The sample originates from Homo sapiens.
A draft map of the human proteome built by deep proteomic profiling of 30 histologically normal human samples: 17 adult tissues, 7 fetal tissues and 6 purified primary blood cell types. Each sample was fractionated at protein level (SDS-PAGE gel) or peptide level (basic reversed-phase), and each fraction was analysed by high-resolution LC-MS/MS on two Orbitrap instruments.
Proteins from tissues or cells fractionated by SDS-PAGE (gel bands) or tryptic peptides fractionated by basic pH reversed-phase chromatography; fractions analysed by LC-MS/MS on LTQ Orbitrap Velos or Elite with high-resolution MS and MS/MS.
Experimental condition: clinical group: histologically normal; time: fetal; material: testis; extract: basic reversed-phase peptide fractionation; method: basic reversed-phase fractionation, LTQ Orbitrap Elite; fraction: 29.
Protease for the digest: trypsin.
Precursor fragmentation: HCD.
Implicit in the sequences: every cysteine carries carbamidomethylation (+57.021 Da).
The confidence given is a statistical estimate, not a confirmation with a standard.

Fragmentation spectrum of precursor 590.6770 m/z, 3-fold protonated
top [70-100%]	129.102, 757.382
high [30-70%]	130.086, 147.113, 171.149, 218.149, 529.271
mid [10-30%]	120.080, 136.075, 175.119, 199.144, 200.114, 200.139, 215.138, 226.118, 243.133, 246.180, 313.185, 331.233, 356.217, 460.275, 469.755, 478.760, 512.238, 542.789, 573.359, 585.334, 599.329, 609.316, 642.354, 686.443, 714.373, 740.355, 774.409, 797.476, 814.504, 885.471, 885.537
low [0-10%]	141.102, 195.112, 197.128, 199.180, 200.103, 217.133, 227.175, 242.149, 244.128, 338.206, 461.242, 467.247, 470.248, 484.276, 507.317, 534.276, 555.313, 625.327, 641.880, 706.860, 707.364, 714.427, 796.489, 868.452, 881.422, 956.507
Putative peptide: [Carbamyl]-RLTDLDKAQLLEIAK
Confidence: confident, 99%
Elemental formula: C77H136N22O25
Calculated mass: 1769.0047 Da
Mass error: +2.5 ppm
Matched intensity: 72%
Taxon: Homo sapiens
Precursor neutral mass: 1769.009 Da
Labelled peaks:
147.113  y1 +K
218.149  y2 +A
331.233  y3 +I
460.275  y4 +E
573.359  y5 +L
686.443  y6 +L
814.504  y7 +Q
885.537  y8 +A
507.317  y9++ +K
200.114  b1 +[Carbamyl]-R
529.271  b4 +LTD
642.354  b5 +L
757.382  b6 +D
885.471  b7 +K
956.507  b8 +A
478.760  b8++
542.789  b9++ +Q
599.329  b10++ +L
129.102  y1-H2O
130.086  y1-NH3
200.139  y2-H2O
796.489  y7-H2O
797.476  y7-NH3
625.327  b5-NH3
740.355  b6-NH3
868.452  b7-NH3
469.755  b8-H2O++
470.248  b8-NH3++
534.276  b9-NH3++
197.128  int. LT-H2O
199.180  int. LL-CO
200.103  int. AQ
215.138  int. LT
227.175  int. LL
242.149  int. QL
243.133  int. LE
244.128  int. DK
313.185  int. AQL
338.206  int. LLE-H2O
356.217  int. LLE
484.276  int. QLLE